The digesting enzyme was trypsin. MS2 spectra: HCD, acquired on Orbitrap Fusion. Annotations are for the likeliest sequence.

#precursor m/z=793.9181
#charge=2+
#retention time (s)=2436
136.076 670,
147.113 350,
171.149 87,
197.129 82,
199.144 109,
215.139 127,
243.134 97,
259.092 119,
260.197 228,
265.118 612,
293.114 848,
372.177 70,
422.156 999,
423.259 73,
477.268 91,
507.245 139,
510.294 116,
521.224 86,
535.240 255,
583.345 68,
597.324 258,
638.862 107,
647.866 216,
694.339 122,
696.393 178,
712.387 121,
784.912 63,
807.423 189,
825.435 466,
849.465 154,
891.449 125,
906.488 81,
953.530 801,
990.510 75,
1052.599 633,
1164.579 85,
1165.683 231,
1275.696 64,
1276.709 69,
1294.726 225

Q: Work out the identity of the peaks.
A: y_1 = 147.113, y_2 = 260.197, y_3 = 423.259, y_4 = 510.294, y_5 = 597.324, y_6 = 696.393, y_7 = 825.435, y_8 = 953.530, y_8++ = 477.268, y_9 = 1052.599, y_10 = 1165.683, y_10++ = 583.345, y_11 = 1294.726, y_11++ = 647.866, y_12++ = 712.387, b_2 = 293.114, b_3 = 422.156, b_4 = 535.240, b_7 = 891.449, b_8 = 990.510, b_10 = 1164.579, y_7-H2O = 807.423, y_11-H2O = 1276.709, y_11-H2O++ = 638.862, a_2 = 265.118, a_4 = 507.245, p-H2O++ = 784.912, EI-CO internal = 215.139, EI internal = 243.134, EE internal = 259.092, EEI internal = 372.177, immonium Y = 136.076

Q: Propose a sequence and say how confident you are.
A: {"YEEIVKEVSSYLK": "firm, 99%"}

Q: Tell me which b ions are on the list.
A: b2, b3, b4, b7, b8 and b10.